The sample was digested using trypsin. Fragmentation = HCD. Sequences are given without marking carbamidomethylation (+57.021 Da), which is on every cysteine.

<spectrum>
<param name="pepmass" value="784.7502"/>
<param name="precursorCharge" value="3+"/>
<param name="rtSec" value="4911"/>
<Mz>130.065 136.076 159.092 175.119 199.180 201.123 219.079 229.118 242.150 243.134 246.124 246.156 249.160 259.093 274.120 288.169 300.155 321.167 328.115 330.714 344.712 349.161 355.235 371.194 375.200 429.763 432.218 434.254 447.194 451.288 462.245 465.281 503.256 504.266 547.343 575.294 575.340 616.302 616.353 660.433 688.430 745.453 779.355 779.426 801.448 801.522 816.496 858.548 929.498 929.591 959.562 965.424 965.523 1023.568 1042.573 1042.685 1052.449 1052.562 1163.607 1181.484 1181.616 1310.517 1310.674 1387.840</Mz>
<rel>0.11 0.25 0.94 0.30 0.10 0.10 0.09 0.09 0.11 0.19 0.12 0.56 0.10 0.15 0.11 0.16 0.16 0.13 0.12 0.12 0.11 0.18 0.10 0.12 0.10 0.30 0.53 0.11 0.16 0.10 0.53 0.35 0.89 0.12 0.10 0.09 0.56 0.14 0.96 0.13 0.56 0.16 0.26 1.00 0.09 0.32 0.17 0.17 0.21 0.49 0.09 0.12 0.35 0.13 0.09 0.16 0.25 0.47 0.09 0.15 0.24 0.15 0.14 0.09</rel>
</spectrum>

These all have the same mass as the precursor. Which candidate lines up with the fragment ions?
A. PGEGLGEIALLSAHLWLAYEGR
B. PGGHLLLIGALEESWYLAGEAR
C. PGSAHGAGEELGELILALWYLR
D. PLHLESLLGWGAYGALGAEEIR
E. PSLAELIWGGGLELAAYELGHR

Answer: B
Series b and y, matched ions: 2 for A, 11 for B, 2 for C, 2 for D and 1 for E.

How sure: secure, 99%
Peak identities: imm Y 136.076, imm W 159.092, y1 175.119, internal-IGA 242.150, internal-LE 243.134, internal-SW-CO 246.124, y2 246.156, internal-EE 259.093, internal-SW 274.120, b6^2 288.169, a4 321.167, b7^2 344.712, b4 349.161, internal-LIGA 355.235, internal-GALE 371.194, y3 375.200, b9^2 429.763, y4 432.218, b5 462.245, b10^2 465.281, y5 503.256